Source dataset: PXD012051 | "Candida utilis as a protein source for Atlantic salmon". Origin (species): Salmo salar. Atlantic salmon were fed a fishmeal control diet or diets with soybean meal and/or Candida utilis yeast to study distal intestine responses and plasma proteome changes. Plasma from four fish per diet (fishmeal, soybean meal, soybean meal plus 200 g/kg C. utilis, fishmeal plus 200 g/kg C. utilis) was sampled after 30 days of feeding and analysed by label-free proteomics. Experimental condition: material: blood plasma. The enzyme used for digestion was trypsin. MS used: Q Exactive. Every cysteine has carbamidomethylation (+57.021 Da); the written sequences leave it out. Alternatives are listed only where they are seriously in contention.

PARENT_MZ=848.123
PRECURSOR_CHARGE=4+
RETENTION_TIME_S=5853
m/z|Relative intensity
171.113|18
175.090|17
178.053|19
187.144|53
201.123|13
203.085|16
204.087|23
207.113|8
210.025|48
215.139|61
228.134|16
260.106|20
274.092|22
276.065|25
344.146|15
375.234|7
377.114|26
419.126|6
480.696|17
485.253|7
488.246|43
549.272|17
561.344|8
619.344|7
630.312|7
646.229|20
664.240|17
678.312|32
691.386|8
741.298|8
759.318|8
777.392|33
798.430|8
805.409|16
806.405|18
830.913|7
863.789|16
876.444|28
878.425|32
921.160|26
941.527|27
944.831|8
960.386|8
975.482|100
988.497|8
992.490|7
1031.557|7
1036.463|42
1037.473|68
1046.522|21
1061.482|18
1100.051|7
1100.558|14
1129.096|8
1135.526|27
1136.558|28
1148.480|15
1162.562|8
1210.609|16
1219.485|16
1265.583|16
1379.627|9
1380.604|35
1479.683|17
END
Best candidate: CDTWTINSFADGESKIDCQDAPTVEECIK, 0.90
Elemental formula: C141H217N37O54S3; Matched intensity: 27%; Bonds covered: 8 of 28; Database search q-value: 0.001
Matched peaks:
975.48 → y8
488.25 → y8++
678.31 → y5
878.43 → y7
377.11 → b3
276.07 → b2
1046.52 → y9
646.23 → b5-H2O
549.27 → y4
664.24 → b5
960.39 → b8-H2O
759.32 → b6-H2O
419.13 → internal-EEC